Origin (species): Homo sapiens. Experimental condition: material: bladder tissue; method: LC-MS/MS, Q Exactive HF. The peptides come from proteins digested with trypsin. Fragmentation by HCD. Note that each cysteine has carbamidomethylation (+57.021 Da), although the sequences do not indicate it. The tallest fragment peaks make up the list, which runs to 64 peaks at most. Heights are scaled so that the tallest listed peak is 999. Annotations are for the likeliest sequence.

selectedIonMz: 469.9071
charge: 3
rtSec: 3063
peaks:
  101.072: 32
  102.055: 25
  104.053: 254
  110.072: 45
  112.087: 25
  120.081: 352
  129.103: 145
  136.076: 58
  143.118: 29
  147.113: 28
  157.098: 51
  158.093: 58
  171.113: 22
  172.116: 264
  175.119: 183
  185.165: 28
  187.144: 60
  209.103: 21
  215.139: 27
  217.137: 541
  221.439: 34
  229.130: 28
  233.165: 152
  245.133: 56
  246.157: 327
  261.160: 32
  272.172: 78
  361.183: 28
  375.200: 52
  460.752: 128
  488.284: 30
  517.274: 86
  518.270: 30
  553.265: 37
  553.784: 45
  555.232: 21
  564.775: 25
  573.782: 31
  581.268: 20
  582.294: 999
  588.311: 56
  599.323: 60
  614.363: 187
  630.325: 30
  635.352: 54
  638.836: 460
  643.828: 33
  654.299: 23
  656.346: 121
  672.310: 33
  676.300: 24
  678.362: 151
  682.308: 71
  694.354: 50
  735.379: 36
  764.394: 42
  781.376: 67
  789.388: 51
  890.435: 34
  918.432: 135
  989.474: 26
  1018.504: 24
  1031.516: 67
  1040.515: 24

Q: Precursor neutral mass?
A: 1406.699 Da, calculated as (m/z − 1.00728) × 3.

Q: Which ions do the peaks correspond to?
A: 175.12 y1+ | 246.16 y2+ | 375.20 y3+ | 488.28 y4+ | 635.35 y5+ | 764.39 y6+ | 460.75 y7++ | 518.27 y8++ | 553.78 y9++ | 582.29 y10++ | 638.84 y11++ | 245.13 b2+ | 158.09 y1-NH3+ | 229.13 y2-NH3+ | 1018.50 y8-NH3+ | 573.78 y10-NH3++ | 630.33 y11-NH3++ | 217.14 a2+ | 143.12 internal LG-CO | 171.11 internal LG | 233.17 internal FI-CO | 261.16 internal FI | 102.06 E immonium | 104.05 M immonium | 112.09 R-NH3 immonium | 120.08 F immonium

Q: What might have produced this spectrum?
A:
  MLGADREFIEAR	high, 99%

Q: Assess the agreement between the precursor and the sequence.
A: The calculated value is m/z 469.9065, and the resulting error is +1.3 ppm.

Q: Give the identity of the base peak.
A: The peak at m/z 582.294 is the ion y10++, which here means the last 10 residues (GADREFIEAR), charge 2+.

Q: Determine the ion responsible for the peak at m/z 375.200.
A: m/z 375.200 is identified as y3+, representing the last 3 residues (EAR), charge 1+.

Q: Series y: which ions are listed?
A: y1, y2, y3, y4, y5, y6, y7, y8, y9, y10 and y11.